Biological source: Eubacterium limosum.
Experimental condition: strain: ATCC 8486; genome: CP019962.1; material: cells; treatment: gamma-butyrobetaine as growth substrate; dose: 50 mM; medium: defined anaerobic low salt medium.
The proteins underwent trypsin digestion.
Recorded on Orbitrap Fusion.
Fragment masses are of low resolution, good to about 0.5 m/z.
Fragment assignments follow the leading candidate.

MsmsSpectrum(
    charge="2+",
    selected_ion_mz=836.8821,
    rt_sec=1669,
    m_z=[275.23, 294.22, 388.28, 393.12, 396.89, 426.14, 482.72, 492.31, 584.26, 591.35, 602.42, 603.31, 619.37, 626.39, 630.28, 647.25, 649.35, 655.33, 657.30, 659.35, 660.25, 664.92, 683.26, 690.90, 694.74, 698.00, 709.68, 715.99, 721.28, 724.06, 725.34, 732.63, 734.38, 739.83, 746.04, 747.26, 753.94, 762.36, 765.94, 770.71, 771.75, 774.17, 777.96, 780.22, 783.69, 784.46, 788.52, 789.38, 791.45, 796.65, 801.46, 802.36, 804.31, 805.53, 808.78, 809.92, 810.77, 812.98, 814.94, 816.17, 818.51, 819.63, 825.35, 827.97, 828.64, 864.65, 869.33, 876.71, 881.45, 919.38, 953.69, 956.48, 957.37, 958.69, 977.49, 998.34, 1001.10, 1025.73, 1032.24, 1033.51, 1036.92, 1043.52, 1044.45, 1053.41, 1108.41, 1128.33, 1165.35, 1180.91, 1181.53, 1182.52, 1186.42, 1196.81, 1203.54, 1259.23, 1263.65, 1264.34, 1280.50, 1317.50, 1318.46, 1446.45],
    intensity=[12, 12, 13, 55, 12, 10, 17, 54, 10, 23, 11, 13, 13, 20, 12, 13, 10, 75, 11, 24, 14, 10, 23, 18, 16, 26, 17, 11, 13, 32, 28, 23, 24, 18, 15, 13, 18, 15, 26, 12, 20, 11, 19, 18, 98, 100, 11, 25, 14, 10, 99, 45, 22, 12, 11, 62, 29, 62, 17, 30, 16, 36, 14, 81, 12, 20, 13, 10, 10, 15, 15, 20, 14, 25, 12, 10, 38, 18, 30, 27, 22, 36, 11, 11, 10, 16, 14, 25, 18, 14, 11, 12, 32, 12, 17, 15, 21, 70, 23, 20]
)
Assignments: y3+ = 393.12, y4+ = 492.31, y10++ or a5+ = 602.42, b5+ = 630.28, y5+ = 655.33, y11++ = 659.35, y12++ = 724.06, b7+ = 804.31, precursor-H2O++ = 827.97, y7+ = 869.33, b8+ = 919.38, y8+ = 956.48, y8+ isotope = 957.37, y9+ = 1043.52, y9+ isotope = 1044.45, b10+ = 1181.53, b10+ isotope = 1182.52, y10+ = 1203.54, y11+ = 1317.50, y11+ isotope = 1318.46
Sequences that fit:
- ILENC(cam)SSDVYVMDK	confident, 99%
Chemical formula: C70H113N17O26S2
Monoisotopic mass: 1671.7484 Da
Error: +0.7 ppm
Matched intensity: 27%
Bonds covered: 10 of 13
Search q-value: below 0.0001
Measured neutral mass: 1671.750 Da
Order not shown by the fragments: M12-K14